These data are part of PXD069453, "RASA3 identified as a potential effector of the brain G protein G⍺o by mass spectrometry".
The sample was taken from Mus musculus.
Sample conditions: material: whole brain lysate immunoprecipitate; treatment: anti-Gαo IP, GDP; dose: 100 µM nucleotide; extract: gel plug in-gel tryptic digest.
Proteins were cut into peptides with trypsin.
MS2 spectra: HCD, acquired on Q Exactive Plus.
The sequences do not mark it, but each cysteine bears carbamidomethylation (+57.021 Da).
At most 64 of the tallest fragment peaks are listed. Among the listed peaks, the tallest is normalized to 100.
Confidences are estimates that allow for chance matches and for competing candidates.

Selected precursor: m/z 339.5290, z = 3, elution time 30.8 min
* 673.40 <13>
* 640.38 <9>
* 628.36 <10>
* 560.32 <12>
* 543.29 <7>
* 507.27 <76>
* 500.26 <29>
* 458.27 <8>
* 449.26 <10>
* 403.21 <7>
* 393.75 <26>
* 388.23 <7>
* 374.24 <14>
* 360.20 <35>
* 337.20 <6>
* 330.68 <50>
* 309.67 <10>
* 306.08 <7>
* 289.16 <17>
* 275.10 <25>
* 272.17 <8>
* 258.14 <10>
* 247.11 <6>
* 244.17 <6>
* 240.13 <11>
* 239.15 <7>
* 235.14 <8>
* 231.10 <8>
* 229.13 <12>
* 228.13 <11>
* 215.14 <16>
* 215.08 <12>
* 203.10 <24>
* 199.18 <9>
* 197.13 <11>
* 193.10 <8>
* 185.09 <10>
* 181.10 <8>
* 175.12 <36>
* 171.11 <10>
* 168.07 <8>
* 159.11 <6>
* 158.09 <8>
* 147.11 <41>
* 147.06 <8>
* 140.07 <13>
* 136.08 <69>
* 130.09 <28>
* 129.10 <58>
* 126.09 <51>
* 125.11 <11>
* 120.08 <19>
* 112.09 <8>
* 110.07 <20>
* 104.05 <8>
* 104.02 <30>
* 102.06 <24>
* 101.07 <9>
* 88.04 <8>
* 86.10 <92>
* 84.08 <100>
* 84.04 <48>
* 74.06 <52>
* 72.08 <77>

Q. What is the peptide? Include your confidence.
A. TELIRQEK
Match confidence: very strong, 99%

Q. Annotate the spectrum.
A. 74.06 [y1++], 84.04 [E-H2O immonium], 84.08 [K-NH3 immonium], 86.10 [L/I immonium], 101.07 [Q immonium], 102.06 [E immonium], 112.09 [R-NH3 immonium], 129.10 [y1-H2O], 130.09 [y1-NH3], 147.11 [y1], 203.10 [a2], 231.10 [b2], 258.14 [y2-H2O], 337.20 [y5++], 393.75 [y6++], 449.26 [y7-H2O++], 458.27 [y7++], 543.29 [y4-NH3], 560.32 [y4], 673.40 [y5]

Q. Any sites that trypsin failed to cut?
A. The missed-cleavage count is 1, with no cut after R5.

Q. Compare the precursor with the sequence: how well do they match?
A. Since the calculated m/z is 339.5293, the error works out to -1.0 ppm.